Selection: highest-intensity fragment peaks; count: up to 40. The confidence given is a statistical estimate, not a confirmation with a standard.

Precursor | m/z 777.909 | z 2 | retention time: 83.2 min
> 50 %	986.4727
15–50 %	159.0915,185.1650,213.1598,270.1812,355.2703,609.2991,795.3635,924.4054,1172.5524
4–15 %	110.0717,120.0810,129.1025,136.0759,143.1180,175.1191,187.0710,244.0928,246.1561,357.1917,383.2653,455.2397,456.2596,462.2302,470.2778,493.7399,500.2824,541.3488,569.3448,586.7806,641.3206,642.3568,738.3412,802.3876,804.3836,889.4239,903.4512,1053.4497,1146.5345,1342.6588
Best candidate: VLGIWPSC[Carbamidomethyl]PELQR
Reliability: confident
Next best: none close
Mods: carbamidomethylation on C8
Molecular formula: C70H111N19O19S
Explained intensity: 63%
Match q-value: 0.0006
Cleavage: one end was not made by the enzyme
Residues whose order the peaks leave open: V1-L2, P9-Q12
Assigned peaks:
- 175.1191: y1
- 642.3568: y5
- 802.3876: y6
- 889.4239: y7
- 986.4727: y8
- 493.7399: y8^2+
- 1172.5524: y9
- 586.7806: y9^2+
- 1342.6588: y11
- 213.1598: b2
- 270.1812: b3
- 383.2653: b4
- 569.3448: b5
- 185.1650: a2
- 355.2703: a4
- 541.3488: a5
- 357.1917: int GIW
- 470.2778: int LGIW
- 159.0915: immonium W

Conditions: Taxon: Giardia lamblia ATCC 50803. Proteins were proteolysed with trypsin. MS instrument: Q Exactive Plus | fragmentation: HCD.